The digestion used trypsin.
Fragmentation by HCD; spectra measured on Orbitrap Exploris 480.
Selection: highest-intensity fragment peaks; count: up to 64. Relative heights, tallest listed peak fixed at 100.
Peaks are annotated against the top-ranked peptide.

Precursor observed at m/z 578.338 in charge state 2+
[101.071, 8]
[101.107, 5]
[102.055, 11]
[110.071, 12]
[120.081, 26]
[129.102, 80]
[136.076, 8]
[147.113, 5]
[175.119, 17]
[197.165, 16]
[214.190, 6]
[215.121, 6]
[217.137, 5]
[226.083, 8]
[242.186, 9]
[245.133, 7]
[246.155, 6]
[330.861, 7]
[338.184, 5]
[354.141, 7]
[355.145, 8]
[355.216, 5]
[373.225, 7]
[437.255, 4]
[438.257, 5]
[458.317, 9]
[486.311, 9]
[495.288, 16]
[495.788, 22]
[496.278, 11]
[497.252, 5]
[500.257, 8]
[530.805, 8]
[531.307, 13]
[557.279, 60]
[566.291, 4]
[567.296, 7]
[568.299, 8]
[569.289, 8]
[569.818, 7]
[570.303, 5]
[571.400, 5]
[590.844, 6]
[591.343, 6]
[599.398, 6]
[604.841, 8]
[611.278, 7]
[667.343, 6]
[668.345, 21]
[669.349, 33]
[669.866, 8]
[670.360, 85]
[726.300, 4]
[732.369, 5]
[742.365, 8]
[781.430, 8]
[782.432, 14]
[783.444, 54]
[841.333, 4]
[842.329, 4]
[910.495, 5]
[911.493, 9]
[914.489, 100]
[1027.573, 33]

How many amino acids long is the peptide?
It has 11 residues.

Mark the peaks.
175.119 = y1, 500.257 = y5, 557.279 = y6, 670.360 = y7, 783.444 = y8, 914.489 = y9, 1027.573 = y10, 242.186 = b2, 373.225 = b3, 486.311 = b4, 599.398 = b5, 355.216 = b3-H2O, 101.107 = a1, 214.190 = a2, 458.317 = a4, 571.400 = a5, 569.818 = precursor-NH3^2, 217.137 = int IM-CO, 245.133 = int IM

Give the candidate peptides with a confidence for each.
KIMILGGGPNR
Confidence: confident
Also possible: -

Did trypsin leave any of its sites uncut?
Missed cleavages: 1; C-terminal to K1.

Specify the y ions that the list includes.
y1, y5, y6, y7, y8, y9 and y10.